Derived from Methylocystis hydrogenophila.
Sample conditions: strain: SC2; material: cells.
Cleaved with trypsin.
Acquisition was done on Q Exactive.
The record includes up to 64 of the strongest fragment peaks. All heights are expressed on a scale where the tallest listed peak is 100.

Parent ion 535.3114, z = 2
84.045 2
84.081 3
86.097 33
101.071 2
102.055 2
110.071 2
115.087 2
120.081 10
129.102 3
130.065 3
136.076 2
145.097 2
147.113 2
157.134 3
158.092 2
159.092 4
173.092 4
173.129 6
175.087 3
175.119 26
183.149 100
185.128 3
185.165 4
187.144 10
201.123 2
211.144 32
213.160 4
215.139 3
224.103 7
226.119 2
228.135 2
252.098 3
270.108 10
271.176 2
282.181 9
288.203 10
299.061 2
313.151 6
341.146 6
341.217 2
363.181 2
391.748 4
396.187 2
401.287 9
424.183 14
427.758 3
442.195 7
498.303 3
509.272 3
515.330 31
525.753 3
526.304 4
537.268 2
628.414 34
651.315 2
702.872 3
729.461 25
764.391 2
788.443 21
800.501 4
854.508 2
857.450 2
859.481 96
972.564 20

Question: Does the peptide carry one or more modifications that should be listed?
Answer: Yes, this peptide carries carbamidomethylation on C4.

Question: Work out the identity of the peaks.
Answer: 175.119 -> y1 +R | 288.203 -> y2 +L | 401.287 -> y3 +L | 515.330 -> y4 +N | 628.414 -> y5 +L | 788.443 -> y6 +C[+57.0215] | 859.481 -> y7 +A | 972.564 -> y8 +I | 211.144 -> b2 +PI | 282.181 -> b3 +A | 158.092 -> y1-NH3 | 271.176 -> y2-NH3 | 498.303 -> y4-NH3 | 183.149 -> a2 | 526.304 -> prec-H2O²⁺ | 157.134 -> IA-CO internal | 185.128 -> IA internal | 228.135 -> LN internal | 341.217 -> LNL internal | 86.097 -> immonium L/I

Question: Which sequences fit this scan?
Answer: PIAC[+57.0215]LNLLR [firm, 99%]

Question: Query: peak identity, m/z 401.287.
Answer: m/z 401.287 corresponds to y3, i.e. the last 3 residues (LLR), charge 1+.

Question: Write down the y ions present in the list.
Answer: y1, y2, y3, y4, y5, y6, y7 and y8.

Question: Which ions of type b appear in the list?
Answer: b2 and b3.